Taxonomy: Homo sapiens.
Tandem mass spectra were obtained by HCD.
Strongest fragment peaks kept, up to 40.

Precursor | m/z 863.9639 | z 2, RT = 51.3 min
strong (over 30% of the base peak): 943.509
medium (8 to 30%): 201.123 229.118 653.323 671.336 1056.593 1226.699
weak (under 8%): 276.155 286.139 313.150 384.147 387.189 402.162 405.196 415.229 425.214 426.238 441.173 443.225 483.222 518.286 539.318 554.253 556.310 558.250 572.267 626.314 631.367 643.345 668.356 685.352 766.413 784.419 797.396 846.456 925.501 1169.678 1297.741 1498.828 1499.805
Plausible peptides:
1. VEGGSAGLIPSQLLEEK [0.99]
Mods: none; Formula: C75H127N19O27; Theoretical neutral mass: 1725.9149 Da; Precursor error: -0.9 ppm; Explained intensity: 79%; Protein: MAGUK p55 subfamily member 2 (MPP2, Q14168); Observed mass: 1725.913 Da; Order taken from the database: V1-E2, G4-S5, S11-Q12, E16-K17
Fragment annotation:
- y8, 943.509
- y9, 1056.593
- y11, 1226.699
- b2, 229.118
- a2, 201.123
- b8-H2O, 653.323
- b8, 671.336
- y12, 1297.741
- b9, 784.419
- internal PSQLL, 539.318
- y10, 1169.678
- y4, 518.286
- b9-H2O, 766.413
- a8, 643.345
- y5, 631.367
- y3, 405.196
- b6-H2O, 483.222
- y8-H2O, 925.501
- b3, 286.139
- y2, 276.155
- y3-H2O, 387.189
- y7, 846.456
- internal PSQ, 313.150
- b7, 558.250